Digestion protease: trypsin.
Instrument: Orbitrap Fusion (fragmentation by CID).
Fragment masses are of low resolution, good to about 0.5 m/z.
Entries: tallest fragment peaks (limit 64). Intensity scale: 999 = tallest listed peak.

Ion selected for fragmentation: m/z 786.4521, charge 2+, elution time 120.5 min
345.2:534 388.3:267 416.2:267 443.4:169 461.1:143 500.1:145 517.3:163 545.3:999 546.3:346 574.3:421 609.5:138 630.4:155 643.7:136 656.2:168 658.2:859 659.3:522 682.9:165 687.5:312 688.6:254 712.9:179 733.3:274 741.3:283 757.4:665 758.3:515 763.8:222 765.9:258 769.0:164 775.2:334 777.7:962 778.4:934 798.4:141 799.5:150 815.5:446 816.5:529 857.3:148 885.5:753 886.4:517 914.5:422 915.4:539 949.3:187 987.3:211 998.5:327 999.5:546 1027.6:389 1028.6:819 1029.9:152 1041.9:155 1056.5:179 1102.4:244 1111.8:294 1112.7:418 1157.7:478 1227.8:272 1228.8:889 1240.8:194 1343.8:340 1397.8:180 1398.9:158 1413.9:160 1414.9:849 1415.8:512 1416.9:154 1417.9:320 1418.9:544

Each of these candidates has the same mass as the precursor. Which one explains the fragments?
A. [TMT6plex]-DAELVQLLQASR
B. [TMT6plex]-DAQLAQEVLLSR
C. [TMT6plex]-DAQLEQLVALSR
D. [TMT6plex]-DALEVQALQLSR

A, that is, [TMT6plex]-DAELVQLLQASR. Number of matched b and y ions: 16 for A, 6 for B, 10 for C and 10 for D.

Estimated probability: 99%
Interpreted peaks:
545.3: b3+
777.7: precursor-H2O++
658.2: b4+
885.5: b6+
757.4: b5+
345.2: b1+
886.4: b6+ 13C
815.5: y7+
914.5: y8+
574.3: y5+
1027.6: y9+
546.3: b3+ 13C
998.5: b7+
687.5: y6+
1111.8: b8+
1227.8: y11+
388.3: a2+
416.2: b2+
1397.8: b11+
517.3: a3+
1398.9: b11+ 13C
630.4: a4+
461.1: y4+
798.4: y7-NH3+